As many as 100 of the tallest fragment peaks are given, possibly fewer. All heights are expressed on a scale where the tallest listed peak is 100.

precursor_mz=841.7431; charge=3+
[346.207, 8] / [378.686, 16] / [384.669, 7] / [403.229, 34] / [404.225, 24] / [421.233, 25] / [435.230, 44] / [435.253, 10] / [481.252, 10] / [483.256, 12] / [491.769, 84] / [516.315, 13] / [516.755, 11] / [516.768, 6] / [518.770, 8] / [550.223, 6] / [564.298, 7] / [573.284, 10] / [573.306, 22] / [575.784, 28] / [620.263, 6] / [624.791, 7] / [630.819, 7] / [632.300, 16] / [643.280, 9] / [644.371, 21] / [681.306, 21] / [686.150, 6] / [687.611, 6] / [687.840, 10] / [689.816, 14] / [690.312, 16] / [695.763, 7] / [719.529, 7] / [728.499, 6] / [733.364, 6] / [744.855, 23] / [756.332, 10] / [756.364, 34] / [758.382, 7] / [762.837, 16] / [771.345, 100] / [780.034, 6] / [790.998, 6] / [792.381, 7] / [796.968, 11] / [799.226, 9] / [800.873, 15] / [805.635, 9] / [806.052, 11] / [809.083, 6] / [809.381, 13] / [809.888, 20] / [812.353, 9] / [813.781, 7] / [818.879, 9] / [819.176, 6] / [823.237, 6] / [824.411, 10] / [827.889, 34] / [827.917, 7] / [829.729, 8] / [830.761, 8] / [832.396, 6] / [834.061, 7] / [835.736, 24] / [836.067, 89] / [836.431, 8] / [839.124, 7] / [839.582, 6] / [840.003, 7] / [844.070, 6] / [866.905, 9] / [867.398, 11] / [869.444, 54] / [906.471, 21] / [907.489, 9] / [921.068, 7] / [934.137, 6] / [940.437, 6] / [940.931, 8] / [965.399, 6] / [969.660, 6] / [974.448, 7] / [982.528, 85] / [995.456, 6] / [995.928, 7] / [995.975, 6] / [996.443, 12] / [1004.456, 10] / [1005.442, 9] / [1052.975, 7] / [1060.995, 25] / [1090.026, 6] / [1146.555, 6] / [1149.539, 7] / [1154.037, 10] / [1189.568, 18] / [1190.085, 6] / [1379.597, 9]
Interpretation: TSRPENAIIYN[Deamidated]NNEDFQIGQAK
Conf.: 0.75
Runners-up: TSRPENAIIYNN[Deamidated]NEDFQIGQAK (confidence 0.20)
Explained peaks for the first candidate:
m/z 346.207: y3
m/z 378.686: b7(2+)
m/z 403.229: y4
m/z 435.230: b8(2+)
m/z 483.256: b9-NH3(2+)
m/z 491.769: b9(2+)
m/z 516.315: y5
m/z 564.298: b10-H2O(2+)
m/z 573.306: b10(2+)
m/z 630.819: b11(2+)
m/z 632.300: y11(2+)
m/z 644.371: y6
m/z 681.306: y12-NH3(2+)
m/z 687.840: b12(2+)
m/z 689.816: y12(2+)
m/z 690.312: y12(2+) M+1
m/z 744.855: b13(2+)
m/z 756.364: b7
m/z 762.837: y13-NH3(2+)
m/z 771.345: y13(2+)
m/z 800.873: b14-NH3(2+)
m/z 809.381: b14(2+)
m/z 809.888: b14(2+) M+1
m/z 818.879: y14-H2O(2+)
m/z 827.889: y14(2+)
m/z 835.736: parent-H2O(3+)
m/z 836.067: parent-NH3(3+)
m/z 866.905: b15(2+)
m/z 869.444: b8
m/z 906.471: y8
m/z 940.437: b16(2+)
m/z 940.931: b16(2+) M+1
m/z 982.528: b9
m/z 995.456: b17-H2O(2+)
m/z 995.928: b17-NH3(2+)
m/z 1004.456: b17(2+)
m/z 1060.995: b18(2+)
m/z 1090.026: y19(2+)
m/z 1149.539: y10

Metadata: Species of origin: Bos taurus. Recorded for this sample: material: feces; setting: rewilded free-ranging herd, forest and coastal foraging; extract: microbial cell protein, in-gel tryptic digest. Cleaved with trypsin. Source instrument: timsTOF Pro.